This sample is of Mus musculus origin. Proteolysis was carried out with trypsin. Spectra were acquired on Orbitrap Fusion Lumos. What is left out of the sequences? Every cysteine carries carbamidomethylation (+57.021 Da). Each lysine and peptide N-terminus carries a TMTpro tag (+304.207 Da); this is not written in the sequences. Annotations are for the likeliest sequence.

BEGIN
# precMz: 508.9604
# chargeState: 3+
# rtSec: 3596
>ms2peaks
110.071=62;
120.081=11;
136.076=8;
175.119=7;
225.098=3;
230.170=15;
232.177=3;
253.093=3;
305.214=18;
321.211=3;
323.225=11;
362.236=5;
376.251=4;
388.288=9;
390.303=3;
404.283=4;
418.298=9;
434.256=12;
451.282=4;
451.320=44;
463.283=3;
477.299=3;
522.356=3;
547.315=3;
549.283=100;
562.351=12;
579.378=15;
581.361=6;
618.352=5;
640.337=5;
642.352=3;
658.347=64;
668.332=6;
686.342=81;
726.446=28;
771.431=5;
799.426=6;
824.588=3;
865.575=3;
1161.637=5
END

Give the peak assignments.
451.320 is y1, 579.378 is y2, 726.446 is y3, 434.256 is b1, 549.283 is b2, 686.342 is b3, 799.426 is b4, 562.351 is y2-NH3, 668.332 is b3-H2O, 658.347 is a3, 771.431 is a4, 225.098 is internal-DH-CO, 253.093 is internal-DH, 110.071 is immonium H, 120.081 is immonium F, 305.214 is whole tag

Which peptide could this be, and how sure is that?
EDHIFQK
Probability correct: 0.99
Alternative assignments: nothing close

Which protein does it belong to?
Programmed cell death protein 2 (Pdcd2, P46718), residues 236 to 242; number of other genes with the same peptide: 1.

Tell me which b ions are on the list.
b1, b2, b3 and b4.

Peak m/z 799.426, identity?
m/z 799.426, ion b4, the first 4 residues (EDHI), charge 1+.

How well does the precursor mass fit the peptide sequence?
The deviation from the calculated m/z of 508.9604 is 0.0 ppm.